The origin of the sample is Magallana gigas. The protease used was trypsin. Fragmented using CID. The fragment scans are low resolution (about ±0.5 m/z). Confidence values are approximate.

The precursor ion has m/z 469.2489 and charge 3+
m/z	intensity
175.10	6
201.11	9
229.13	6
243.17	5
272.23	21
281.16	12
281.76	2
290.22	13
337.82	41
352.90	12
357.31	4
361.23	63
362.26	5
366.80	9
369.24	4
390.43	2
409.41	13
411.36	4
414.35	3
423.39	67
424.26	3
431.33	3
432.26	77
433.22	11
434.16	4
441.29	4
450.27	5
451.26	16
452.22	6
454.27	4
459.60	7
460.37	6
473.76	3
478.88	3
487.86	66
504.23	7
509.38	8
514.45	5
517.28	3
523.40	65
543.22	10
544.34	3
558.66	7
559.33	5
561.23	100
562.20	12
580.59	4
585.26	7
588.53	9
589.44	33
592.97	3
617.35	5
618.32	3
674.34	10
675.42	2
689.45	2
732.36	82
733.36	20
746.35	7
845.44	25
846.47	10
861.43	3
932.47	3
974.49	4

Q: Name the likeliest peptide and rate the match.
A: {"DIKDLFIEAADR": "confident, 99%"}

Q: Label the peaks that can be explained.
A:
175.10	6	y1
201.11	9	a2
229.13	6	b2
243.17	5	?
272.23	21	y2-H2O or y5-H2O++
281.16	12	y5++
281.76	2	?
290.22	13	y2
337.82	41	y6++
352.90	12	?
357.31	4	b3
361.23	63	y3
362.26	5	y3 M+1
366.80	9	b6++
369.24	4	?
390.43	2	?
409.41	13	?
411.36	4	y7++
414.35	3	?
423.39	67	b7++
424.26	3	?
431.33	3	?
432.26	77	y4
433.22	11	y4 M+1
434.16	4	?
441.29	4	?
450.27	5	?
451.26	16	?
452.22	6	?
454.27	4	b4-H2O
459.60	7	?
460.37	6	?
473.76	3	?
478.88	3	?
487.86	66	b8++
504.23	7	?
509.38	8	?
514.45	5	?
517.28	3	?
523.40	65	b9++
543.22	10	y5-H2O
544.34	3	y5-H2O M+1
558.66	7	?
559.33	5	?
561.23	100	y5
562.20	12	y5 M+1
580.59	4	?
585.26	7	b5
588.53	9	?
589.44	33	y10++
592.97	3	?
617.35	5	?
618.32	3	?
674.34	10	y6
675.42	2	y6 M+1
689.45	2	?
732.36	82	b6
733.36	20	b6 M+1
746.35	7	?
845.44	25	b7
846.47	10	b7 M+1
861.43	3	?
932.47	3	?
974.49	4	b8

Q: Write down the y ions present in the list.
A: y1, y2, y3, y4, y5, y6, y7 and y10.

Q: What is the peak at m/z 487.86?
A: m/z 487.86 represents b8++, namely the first 8 residues (DIKDLFIE), charge 2+.